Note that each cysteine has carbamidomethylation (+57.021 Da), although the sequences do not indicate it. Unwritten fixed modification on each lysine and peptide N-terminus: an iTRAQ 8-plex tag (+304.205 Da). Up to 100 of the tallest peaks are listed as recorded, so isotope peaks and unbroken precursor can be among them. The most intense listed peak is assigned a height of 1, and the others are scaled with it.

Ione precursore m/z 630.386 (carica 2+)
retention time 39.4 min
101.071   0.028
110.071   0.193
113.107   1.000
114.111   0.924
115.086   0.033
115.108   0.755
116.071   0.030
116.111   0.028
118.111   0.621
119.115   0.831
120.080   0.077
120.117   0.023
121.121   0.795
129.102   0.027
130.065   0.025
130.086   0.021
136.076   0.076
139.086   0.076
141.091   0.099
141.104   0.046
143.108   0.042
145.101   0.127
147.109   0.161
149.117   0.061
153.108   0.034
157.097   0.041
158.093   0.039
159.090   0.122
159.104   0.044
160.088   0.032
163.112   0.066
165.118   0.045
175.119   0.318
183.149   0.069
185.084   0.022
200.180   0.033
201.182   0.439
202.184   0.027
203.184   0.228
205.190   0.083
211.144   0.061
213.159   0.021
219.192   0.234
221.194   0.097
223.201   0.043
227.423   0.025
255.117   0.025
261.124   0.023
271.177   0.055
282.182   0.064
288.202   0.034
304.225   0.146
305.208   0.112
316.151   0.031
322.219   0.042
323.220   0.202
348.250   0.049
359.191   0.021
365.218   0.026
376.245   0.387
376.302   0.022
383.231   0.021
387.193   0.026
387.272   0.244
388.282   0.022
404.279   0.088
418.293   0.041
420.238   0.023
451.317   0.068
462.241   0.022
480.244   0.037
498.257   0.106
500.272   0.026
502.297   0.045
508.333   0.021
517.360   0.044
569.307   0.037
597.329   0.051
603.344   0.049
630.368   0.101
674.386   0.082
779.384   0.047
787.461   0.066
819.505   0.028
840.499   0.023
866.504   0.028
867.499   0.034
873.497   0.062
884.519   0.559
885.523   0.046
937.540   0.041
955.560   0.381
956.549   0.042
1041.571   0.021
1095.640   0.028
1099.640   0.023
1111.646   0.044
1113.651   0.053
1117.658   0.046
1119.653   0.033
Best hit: APLATDVIR
Confidence in the match: 0.99
Modified residues: only the fixed ones; Chemical formula: C49[13C]7H98N15[15N]O16; Calculated monoisotopic mass: 1258.7552 Da; Observed mass: 1258.757 Da; Order not fixed by the main ion series: none
Peaks accounted for: 113.107 (tag reporter); 114.111 (tag reporter); 119.115 (tag reporter); 121.121 (tag reporter); 115.108 (tag reporter); 118.111 (tag reporter); 884.519 (y8+); 376.245 (b1+); 175.119 (y1+); 387.272 (y3+); 498.257 (int(PLATD)); 674.386 (y6+); 787.461 (y7+); 282.182 (int(PLA)); 873.497 (b6+); 271.177 (y2-NH3+); 348.250 (a1+); 603.344 (y5+); 885.523 (y8+ isotope); 502.297 (y4+); 158.093 (y1-NH3+); 288.202 (y2+); 867.499 (y8-NH3+); 316.151 (int(TDV)); 866.504 (y8-H2O+); 116.111 (tag reporter); 120.117 (tag reporter)

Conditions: Sample: Capra hircus. The sample: strain: Anhui white goat; material: ovary; itraq mix: prepubertal and pubertal ovaries. The enzyme used for digestion was trypsin. Run on Q Exactive HF.